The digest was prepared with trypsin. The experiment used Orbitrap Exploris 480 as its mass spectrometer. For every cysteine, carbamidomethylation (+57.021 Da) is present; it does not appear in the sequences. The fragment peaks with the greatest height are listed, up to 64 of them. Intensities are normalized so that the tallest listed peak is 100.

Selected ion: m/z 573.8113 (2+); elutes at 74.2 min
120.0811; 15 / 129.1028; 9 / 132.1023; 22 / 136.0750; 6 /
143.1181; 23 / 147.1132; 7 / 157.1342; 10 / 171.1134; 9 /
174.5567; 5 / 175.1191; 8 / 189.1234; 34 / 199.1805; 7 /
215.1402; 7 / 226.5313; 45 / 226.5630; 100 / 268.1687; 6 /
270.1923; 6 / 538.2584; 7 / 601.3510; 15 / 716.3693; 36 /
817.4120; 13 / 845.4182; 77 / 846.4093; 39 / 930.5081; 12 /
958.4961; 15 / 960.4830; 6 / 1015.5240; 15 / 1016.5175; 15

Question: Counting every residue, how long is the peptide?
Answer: 10 amino acid residues.

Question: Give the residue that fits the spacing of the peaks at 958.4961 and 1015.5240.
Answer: The distance between the peaks is 57.0279, which fits the residue mass of glycine (G), 57.0215.

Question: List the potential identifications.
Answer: {"RLPYADELGL": "confident"}

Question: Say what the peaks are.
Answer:
ion	m/z
y1	132.1023
immonium Y	136.0750
y2-H2O	171.1134
y2	189.1234
b2	270.1923
b5	601.3510
b6	716.3693
b7	845.4182
a8	930.5081
b8	958.4961
b9	1015.5240

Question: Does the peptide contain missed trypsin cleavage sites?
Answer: Missed sites: 1, after R1.

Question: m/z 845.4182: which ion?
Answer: Peak m/z 845.4182 -> b7: the first 7 residues (RLPYADE), charge 1+.

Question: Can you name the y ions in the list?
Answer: y1 and y2.